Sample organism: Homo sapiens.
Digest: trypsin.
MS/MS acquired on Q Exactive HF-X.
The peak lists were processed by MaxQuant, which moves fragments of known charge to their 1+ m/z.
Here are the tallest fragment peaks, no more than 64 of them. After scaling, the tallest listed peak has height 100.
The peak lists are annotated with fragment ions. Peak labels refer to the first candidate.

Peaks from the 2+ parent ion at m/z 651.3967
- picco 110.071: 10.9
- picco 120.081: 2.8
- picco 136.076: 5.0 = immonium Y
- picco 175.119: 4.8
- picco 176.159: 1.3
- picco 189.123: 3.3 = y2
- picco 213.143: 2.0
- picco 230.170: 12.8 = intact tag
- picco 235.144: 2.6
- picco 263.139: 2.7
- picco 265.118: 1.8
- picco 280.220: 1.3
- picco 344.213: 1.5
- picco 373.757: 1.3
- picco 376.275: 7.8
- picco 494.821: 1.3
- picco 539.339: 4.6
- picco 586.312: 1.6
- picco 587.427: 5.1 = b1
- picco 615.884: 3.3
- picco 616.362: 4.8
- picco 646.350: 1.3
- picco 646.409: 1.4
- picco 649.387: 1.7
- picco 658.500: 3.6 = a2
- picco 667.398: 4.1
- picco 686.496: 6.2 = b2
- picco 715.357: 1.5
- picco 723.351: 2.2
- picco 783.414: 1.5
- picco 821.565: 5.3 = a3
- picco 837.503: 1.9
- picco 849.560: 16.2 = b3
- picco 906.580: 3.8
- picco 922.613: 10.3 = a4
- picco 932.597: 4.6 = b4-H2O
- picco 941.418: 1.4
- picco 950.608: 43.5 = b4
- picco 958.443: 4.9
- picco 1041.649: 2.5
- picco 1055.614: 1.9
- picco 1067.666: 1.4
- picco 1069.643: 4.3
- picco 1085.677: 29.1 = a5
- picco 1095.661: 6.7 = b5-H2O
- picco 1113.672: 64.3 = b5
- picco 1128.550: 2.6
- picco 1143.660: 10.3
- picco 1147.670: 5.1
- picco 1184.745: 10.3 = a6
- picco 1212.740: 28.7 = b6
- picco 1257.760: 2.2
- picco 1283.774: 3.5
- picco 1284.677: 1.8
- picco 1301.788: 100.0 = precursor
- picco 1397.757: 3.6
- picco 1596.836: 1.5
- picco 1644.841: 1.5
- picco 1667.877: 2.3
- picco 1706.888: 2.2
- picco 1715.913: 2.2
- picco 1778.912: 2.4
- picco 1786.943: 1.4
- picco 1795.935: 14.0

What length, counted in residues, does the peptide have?
7 residues.

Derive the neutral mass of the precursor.
Subtract 1.00728 from the m/z and multiply the result by 2: 1300.779 Da.

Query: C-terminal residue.
The residue is alanine (A).

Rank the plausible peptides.
1. (tmt)-K(tmt)VYTYVA (prob. 99%)

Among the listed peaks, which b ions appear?
b1, b2, b3, b4, b5 and b6.